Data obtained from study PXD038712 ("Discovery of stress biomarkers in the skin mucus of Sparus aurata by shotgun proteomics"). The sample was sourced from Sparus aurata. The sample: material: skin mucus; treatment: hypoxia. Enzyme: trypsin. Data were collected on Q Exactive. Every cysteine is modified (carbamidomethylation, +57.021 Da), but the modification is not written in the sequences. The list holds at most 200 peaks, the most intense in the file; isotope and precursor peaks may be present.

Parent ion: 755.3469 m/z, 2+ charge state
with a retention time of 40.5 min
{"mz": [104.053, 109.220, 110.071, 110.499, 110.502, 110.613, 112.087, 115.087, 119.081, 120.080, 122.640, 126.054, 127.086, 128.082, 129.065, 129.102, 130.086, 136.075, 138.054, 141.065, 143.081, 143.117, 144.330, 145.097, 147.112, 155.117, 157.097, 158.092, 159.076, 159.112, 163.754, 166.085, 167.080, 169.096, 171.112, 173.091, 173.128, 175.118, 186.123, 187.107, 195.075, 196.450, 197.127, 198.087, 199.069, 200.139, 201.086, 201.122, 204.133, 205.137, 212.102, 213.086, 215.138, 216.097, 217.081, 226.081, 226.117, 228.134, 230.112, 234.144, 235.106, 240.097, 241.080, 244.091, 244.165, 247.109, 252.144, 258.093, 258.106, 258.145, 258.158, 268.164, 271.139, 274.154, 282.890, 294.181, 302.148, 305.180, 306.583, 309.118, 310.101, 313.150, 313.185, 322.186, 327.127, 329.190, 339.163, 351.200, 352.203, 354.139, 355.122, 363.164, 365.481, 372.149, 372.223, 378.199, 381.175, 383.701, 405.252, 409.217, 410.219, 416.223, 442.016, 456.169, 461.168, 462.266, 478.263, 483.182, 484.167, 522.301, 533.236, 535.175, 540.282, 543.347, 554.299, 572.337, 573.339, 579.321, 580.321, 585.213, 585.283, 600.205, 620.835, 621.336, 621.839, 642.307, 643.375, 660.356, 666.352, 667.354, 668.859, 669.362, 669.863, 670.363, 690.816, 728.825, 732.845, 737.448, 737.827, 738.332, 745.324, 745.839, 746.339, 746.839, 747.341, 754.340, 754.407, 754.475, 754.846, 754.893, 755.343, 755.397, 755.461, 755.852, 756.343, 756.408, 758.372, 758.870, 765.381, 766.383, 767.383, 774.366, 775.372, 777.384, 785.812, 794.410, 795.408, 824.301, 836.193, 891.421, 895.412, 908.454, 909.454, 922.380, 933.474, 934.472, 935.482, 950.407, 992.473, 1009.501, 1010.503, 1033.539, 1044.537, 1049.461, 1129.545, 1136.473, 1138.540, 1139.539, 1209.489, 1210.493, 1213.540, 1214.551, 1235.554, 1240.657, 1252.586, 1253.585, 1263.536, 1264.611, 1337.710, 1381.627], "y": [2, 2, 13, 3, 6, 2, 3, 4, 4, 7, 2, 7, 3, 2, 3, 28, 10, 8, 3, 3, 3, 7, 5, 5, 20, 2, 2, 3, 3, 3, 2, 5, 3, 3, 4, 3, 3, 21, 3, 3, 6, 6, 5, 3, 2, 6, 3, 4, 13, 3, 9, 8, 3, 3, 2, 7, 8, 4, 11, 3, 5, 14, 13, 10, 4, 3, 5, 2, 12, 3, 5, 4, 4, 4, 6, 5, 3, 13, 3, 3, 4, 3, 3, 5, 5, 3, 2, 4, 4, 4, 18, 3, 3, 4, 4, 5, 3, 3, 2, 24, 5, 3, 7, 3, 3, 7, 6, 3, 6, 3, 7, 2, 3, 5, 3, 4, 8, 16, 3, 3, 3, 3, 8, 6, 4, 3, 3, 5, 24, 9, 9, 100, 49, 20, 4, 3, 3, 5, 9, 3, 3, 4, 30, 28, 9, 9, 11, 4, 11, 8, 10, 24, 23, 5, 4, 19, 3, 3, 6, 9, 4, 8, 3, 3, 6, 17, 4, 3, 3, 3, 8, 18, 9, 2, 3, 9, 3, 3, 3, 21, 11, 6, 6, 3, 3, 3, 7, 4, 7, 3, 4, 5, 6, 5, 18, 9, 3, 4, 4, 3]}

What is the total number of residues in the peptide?
The peptide has 12 residues.

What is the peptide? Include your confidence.
QEDQTDRDSIFR
Confidence in the match: 98%

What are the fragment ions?
175.118 = y1 +R, 322.186 = y2 +F, 522.301 = y4 +SI, 908.454 = y7 +DRD, 1009.501 = y8 +T, 1252.586 = y10 +DQ, 1381.627 = y11 +E, 258.106 = b2 +QE, 158.092 = y1-NH3, 891.421 = y7-NH3, 992.473 = y8-NH3, 1235.554 = y10-NH3, 240.097 = b2-H2O, 241.080 = b2-NH3, 355.122 = b3-H2O, 483.182 = b4-H2O, 484.167 = b4-NH3, 585.213 = b5-NH3, 230.112 = a2, 746.339 = precursor-H2O 2+, 755.343 = precursor 2+, 112.087 = immonium R-NH3, 120.080 = immonium F, 746.839 = precursor-H2O 2+ isotope, 747.341 = precursor-H2O 2+ 2nd isotope, 909.454 = y7 isotope, 1010.503 = y8 isotope, 1253.585 = y10 isotope

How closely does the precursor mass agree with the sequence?
Calc. m/z 755.3501, error -4.2 ppm.

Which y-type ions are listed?
y1, y2, y4, y7, y8, y10 and y11.